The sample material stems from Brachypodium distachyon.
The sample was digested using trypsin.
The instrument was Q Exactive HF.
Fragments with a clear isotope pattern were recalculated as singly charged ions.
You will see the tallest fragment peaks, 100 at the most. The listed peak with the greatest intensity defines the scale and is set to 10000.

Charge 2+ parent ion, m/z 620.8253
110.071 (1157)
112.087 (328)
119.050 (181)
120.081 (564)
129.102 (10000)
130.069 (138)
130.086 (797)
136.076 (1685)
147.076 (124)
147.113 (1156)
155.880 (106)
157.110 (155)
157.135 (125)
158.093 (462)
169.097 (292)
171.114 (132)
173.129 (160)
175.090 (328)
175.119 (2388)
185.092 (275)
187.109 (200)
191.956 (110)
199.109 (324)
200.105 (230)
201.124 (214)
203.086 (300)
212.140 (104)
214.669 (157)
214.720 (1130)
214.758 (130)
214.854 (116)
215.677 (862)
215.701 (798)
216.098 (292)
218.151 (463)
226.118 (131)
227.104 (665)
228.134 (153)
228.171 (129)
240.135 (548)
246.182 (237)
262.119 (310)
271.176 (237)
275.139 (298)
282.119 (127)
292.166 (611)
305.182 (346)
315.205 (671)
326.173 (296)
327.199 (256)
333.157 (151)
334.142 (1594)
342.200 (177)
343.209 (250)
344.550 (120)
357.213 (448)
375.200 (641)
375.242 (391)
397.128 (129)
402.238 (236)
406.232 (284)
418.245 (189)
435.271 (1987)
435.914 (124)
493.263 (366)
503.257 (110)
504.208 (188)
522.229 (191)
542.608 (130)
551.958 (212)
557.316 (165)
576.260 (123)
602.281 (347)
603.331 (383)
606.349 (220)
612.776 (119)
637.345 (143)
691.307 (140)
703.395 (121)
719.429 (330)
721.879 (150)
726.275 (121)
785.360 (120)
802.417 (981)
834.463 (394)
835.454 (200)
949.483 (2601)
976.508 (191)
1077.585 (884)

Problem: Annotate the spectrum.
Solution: {"147.113": "y1+ +K", "218.151": "y2+ +A", "305.182": "y3+ +S", "406.232": "y4+ +T", "493.263": "y5+ +S", "606.349": "y6+ +L", "719.429": "y7+ +L", "834.463": "y8+ +D", "949.483": "y9+ +D", "1077.585": "y10+ +K", "292.166": "b2+ +YK", "522.229": "b4+ +DD", "129.102": "y1-H2O+", "130.086": "y1-NH3+", "201.124": "y2-NH3+", "275.139": "b2-NH3+", "504.208": "b4-H2O+", "503.257": "b9-H2O++", "136.076": "Y immonium"}

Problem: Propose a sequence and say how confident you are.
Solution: YKDDLLSTSAK
Reliability: very strong, 99%

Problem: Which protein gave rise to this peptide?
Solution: Methylcrotonoyl-CoA carboxylase subunit alpha, mitochondrial (LOC100828042, I1IGN6), residues 483 to 493.

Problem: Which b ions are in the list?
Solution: b2 and b4.

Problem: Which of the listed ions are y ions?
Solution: y1, y2, y3, y4, y5, y6, y7, y8, y9 and y10.